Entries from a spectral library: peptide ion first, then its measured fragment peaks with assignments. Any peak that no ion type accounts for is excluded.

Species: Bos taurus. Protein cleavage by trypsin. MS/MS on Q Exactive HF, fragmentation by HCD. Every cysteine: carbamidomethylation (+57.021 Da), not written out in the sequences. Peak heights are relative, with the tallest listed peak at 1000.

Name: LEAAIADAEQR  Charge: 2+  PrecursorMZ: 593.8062
944.474/695 [y9],
873.435/341 [y8],
802.413/506 [y7],
689.322/1000 [y6],
618.282/328 [y5],
503.256/345 [y4],
385.212/242 [b4],
314.170/388 [b3],
303.176/335 [y2],
243.134/631 [b2],
215.139/582 [a2],
175.119/548 [y1]
Confidence in the match: 0.99

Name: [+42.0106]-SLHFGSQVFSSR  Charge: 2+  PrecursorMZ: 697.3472
1151.551/140 [y10],
1014.500/1000 [y9],
898.442/66 [b8],
867.431/914 [y8],
810.413/109 [y7],
799.363/44 [b7],
723.376/86 [y6],
624.308/54 [y11-NH3^2+],
595.323/62 [y5],
576.287/185 [y10^2+],
527.259/102 [b4],
499.269/100 [a4],
496.250/137 [y4],
429.189/57 [HFGS internal],
380.193/893 [b3],
362.180/48 [b3-H2O],
352.199/251 [a3],
349.185/53 [y3],
285.135/157 [HF internal],
257.140/110 [HF-CO internal],
251.150/83 [LH internal],
228.133/44 [QV internal],
225.123/57 [b2-H2O],
223.156/45 [LH-CO internal],
175.119/88 [y1]
Confidence in the match: 0.99